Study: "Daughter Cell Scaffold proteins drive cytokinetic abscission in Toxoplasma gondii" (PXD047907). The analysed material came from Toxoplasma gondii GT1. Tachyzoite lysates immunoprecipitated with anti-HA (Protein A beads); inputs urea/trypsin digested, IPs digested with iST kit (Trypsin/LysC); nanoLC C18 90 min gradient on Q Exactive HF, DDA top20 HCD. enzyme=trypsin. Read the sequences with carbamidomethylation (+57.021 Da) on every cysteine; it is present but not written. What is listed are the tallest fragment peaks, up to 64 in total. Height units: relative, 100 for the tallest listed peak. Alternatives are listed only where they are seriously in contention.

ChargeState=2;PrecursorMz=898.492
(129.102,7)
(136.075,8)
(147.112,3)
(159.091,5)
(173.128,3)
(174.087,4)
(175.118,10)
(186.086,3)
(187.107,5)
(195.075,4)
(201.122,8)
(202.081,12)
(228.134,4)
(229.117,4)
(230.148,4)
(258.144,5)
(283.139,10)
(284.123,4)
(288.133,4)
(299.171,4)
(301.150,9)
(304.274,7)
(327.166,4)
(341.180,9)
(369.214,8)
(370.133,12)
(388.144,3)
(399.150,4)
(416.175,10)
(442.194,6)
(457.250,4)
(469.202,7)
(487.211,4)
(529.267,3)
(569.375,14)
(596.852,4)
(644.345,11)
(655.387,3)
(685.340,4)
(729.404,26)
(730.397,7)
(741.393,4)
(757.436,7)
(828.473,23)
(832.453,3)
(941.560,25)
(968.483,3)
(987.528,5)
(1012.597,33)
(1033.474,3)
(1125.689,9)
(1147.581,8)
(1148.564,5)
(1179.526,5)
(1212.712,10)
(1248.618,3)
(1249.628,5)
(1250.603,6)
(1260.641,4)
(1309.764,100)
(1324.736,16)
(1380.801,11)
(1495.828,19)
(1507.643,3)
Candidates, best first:
  NSVDAPSLALVCPIAIR - confident, 99%
Molecular formula: C78H134N22O24S; Monoisotopic mass: 1794.9662 Da; Explained intensity: 64%; Bond coverage: 12 of 16; From protein: Putative GCN1 (TGGT1_231480, S7WJ42); Taxon: Toxoplasma gondii; Measured neutral mass: 1794.969 Da; Order not shown by the fragments: N1-S2, P13-I16
Assignments: {"173.13": "int SL-CO", "174.09": "a2", "175.12": "y1", "187.11": "int SV", "201.12": "int SL", "202.08": "b2", "283.14": "b3-H2O", "284.12": "b3-NH3", "301.15": "b3", "369.21": "int APSL", "399.15": "b4-NH3", "416.18": "b4", "469.20": "b5-H2O", "487.21": "b5", "569.38": "y5", "655.39": "y12 2+", "729.40": "y6", "828.47": "y7", "832.45": "y16-H2O 2+", "941.56": "y8", "1012.60": "y9", "1125.69": "y10", "1212.71": "y11", "1309.76": "y12", "1380.80": "y13", "1495.83": "y14"}